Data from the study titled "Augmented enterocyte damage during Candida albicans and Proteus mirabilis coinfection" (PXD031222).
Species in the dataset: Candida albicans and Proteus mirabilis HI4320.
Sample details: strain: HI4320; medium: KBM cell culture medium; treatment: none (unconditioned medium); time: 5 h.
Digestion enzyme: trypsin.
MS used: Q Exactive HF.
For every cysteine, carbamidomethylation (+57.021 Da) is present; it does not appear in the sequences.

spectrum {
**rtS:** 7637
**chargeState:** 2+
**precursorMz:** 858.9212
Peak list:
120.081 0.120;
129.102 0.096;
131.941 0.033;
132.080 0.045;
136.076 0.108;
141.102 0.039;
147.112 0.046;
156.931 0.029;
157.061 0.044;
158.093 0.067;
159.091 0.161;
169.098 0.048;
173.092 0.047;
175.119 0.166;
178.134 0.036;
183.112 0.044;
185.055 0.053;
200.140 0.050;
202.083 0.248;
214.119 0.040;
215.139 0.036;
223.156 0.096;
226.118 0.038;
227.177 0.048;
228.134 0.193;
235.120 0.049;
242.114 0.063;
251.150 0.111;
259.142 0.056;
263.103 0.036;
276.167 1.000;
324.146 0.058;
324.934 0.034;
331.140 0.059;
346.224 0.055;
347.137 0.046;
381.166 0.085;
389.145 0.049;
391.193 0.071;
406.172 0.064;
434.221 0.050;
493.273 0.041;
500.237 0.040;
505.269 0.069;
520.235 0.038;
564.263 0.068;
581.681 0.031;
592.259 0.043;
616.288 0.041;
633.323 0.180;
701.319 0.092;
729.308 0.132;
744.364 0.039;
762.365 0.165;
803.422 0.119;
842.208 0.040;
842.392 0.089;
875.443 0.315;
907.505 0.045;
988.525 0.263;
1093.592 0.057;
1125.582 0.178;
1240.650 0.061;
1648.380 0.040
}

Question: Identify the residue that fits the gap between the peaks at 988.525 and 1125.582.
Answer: The residue matching the gap of 137.057 is histidine (H), residue mass 137.059.

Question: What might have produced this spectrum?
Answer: SNFGWHLIELEDTR
Reliability: secure, 99%

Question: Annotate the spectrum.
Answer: [(120.081, "immonium F"), (158.093, "y1-NH3"), (159.091, "immonium W"), (175.119, "y1"), (185.055, "b2-NH3"), (202.083, "b2"), (223.156, "internal HL-CO"), (227.177, "internal LI"), (251.150, "internal HL"), (259.142, "y2-NH3"), (276.167, "y2"), (324.146, "internal WH"), (331.140, "b3-H2O"), (381.166, "internal GWH"), (389.145, "b4-NH3"), (391.193, "y3"), (406.172, "b4"), (493.273, "internal HLIE"), (520.235, "y4"), (592.259, "b5"), (616.288, "y5-NH3"), (633.323, "y5"), (701.319, "a6"), (729.308, "b6"), (744.364, "y6-H2O"), (762.365, "y6"), (842.392, "b7"), (875.443, "y7"), (988.525, "y8"), (1125.582, "y9")]